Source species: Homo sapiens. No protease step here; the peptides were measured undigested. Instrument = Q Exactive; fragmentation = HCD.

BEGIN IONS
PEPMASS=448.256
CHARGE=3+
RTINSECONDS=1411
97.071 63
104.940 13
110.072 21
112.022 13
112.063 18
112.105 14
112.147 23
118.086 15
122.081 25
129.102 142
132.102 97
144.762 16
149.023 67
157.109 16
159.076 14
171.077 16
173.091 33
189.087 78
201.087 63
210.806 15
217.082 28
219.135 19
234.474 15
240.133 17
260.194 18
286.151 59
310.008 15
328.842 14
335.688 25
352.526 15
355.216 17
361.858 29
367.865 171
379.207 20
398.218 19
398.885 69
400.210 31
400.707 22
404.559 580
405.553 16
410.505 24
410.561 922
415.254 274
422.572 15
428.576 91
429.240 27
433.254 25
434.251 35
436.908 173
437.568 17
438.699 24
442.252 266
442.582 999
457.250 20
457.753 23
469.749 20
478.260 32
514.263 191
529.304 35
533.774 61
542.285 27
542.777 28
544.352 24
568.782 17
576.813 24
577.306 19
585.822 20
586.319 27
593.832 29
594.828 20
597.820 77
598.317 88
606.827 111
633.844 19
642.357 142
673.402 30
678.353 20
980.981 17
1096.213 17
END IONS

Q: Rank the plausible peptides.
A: RELDRERQKL, probability 99%

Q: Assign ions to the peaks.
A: 442.582: prec-NH3(3+); 415.254: y6(2+); 442.252: prec-H2O(3+); 514.263: b4; 132.102: y1; 598.317: b9-NH3(2+) isotope; 597.820: b9-NH3(2+); 533.774: b8-NH3(2+); 286.151: b2; 529.304: y8(2+); 478.260: b7(2+); 400.210: b6(2+); 673.402: y5; 593.832: y9(2+); 542.285: b8(2+); 335.688: b5(2+); 544.352: y4; 469.749: b7-NH3(2+); 260.194: y2

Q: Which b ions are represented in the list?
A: b2, b4, b5, b6, b7 and b8.